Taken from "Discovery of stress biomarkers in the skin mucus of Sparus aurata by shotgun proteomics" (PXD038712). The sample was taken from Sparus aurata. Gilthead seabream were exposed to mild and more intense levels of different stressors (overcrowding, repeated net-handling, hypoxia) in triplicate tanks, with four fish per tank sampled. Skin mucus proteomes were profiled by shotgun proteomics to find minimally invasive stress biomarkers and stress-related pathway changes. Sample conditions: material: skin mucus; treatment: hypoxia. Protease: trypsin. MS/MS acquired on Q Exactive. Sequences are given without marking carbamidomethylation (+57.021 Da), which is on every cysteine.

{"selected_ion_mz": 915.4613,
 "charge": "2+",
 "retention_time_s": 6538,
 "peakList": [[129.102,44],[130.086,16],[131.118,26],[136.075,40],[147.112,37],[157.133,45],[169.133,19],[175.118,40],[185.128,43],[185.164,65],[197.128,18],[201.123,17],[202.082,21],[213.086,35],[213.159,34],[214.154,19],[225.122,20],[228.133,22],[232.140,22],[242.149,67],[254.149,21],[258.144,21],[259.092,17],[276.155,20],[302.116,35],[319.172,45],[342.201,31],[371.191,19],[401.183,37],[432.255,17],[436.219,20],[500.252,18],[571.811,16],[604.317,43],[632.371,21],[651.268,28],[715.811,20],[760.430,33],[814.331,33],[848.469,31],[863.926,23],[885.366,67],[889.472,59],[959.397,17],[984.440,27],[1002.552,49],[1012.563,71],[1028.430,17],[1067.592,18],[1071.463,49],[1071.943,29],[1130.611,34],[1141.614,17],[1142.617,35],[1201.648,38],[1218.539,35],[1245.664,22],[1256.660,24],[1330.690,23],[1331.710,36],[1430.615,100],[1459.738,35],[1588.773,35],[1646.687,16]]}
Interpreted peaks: y1 at 175.118, y2 at 232.140, y3 at 319.172, y4 at 432.255, y6 at 632.371, y7 at 760.430, y8 at 889.472, y9 at 1002.552, y10 at 1130.611, y11 at 1201.648, y12 at 1330.690, y13 at 1459.738, y14 at 1588.773, b2 at 242.149, b3 at 371.191, b2-NH3 at 225.122, a2 at 214.154, internal-LSG at 258.144
Candidate peptides:
1. LQEEEAQLEQSLLSGR: 0.99
Formula: C76H128N22O30
Theoretical neutral mass: 1828.9167 Da
Precursor mass error: -4.7 ppm
Backbone bonds with an ion: 13 of 15
Residues the ladder does not order: L1-Q2, S11-L12